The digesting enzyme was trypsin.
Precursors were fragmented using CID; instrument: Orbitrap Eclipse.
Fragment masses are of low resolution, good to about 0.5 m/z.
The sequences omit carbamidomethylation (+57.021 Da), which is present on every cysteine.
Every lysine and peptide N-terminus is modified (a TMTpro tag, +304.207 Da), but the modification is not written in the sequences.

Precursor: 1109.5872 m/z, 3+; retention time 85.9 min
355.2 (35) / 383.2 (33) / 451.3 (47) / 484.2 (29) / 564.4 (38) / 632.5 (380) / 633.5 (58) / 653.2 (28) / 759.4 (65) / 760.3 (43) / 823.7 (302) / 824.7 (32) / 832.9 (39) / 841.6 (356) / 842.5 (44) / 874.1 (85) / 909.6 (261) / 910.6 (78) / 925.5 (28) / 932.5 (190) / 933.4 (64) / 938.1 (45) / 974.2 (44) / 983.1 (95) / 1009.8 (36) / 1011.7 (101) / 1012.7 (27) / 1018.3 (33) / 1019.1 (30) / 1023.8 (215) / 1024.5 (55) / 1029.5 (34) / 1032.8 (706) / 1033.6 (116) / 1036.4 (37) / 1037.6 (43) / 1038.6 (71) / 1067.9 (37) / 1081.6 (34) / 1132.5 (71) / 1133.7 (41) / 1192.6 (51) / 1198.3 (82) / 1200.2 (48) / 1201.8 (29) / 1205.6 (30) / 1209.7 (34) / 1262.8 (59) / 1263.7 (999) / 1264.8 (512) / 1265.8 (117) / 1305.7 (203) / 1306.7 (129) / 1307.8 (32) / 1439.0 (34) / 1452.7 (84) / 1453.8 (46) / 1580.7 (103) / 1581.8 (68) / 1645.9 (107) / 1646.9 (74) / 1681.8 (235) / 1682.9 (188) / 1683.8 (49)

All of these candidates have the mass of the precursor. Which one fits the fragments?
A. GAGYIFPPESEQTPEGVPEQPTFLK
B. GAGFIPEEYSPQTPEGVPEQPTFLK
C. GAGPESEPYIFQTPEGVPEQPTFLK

Choose C, GAGPESEPYIFQTPEGVPEQPTFLK.

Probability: 99%
Peak labels: y8 1263.7, b17(2+) 1032.8, y8 isotope 1264.8, y8(2+) 632.5, b13(2+) 841.6, y12(2+) 823.7, y5 909.6, b13 1681.8, b17-H2O(2+) 1023.8, b10 1305.7, b7 932.5, b13 isotope 1682.9, b10 isotope 1306.7, y12 1645.9, b12 1580.7, y15(2+) 1011.7, b16(2+) 983.1, y13(2+) 874.1, b11 1452.7, y18(2+) 1198.3, y5 isotope 910.6, y12 isotope 1646.9, b12 isotope 1581.8, b7 isotope 933.4, y19(2+) 1262.8, b9 1192.6, y1 451.3, b11 isotope 1453.8, y14(2+) 938.1, y6 1037.6, y2 564.4, b20(2+) 1209.7, b8 1029.5